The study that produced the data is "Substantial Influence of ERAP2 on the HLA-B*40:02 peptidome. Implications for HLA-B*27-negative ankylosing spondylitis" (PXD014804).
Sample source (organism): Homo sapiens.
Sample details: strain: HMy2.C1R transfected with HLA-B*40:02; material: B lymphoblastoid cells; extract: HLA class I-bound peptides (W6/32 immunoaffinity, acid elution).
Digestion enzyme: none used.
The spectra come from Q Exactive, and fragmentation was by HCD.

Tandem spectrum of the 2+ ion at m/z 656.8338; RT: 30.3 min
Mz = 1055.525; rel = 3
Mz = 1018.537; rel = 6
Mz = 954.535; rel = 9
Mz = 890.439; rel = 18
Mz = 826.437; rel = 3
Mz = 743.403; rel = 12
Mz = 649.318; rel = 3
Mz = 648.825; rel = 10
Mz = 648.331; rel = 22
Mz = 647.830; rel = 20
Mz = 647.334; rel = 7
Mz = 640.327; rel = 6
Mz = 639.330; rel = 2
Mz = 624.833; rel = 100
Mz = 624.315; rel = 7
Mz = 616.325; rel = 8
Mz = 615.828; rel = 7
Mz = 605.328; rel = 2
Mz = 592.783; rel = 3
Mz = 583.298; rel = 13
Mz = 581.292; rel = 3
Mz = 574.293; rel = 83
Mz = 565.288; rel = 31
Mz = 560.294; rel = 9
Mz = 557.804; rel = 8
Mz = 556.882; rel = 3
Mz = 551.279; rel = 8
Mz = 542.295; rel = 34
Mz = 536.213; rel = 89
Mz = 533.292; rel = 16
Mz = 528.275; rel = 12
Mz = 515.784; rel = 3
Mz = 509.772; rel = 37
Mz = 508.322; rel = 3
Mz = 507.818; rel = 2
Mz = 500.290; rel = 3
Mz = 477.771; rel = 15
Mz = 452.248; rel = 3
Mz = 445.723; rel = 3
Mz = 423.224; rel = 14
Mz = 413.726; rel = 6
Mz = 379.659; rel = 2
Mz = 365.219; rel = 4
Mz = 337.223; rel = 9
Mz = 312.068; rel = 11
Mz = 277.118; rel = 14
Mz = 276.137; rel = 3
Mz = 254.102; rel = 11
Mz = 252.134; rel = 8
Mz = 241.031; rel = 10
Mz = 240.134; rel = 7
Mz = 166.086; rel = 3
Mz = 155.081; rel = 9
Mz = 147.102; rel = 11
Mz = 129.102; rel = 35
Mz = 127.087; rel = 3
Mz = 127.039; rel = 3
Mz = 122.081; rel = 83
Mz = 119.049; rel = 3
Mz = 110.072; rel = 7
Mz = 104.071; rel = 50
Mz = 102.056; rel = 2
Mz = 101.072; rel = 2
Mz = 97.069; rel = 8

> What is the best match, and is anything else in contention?
KERESIM(ox)KEF (confidence 99%)

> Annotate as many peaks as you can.
E immonium (102.056) | y1 (166.086) | b2-H2O (240.134) | y2-H2O (277.118) | y3 (423.224) | b7^2 (445.723) | b8^2 (509.772) | b9-H2O^2 (565.288) | b9^2 (574.293) | y9^2 (592.783) | p-CH4SO^2 (624.833) | p-H2O^2 (647.830) | p-H2O^2 iso1 (648.331) | b6 (743.403) | b7-CH4SO (826.437) | b7 (890.439) | b8-CH4SO (954.535) | b8 (1018.537) | y8 (1055.525)

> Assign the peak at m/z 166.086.
m/z 166.086 is y1: the last residue (F), charge 1+.

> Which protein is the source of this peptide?
Eukaryotic initiation factor 4A-III (EIF4A3, P38919), residues 314 to 323.

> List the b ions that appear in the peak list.
b6, b7, b8 and b9.

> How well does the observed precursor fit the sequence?
Theory gives m/z 656.8319; the error is then +2.9 ppm.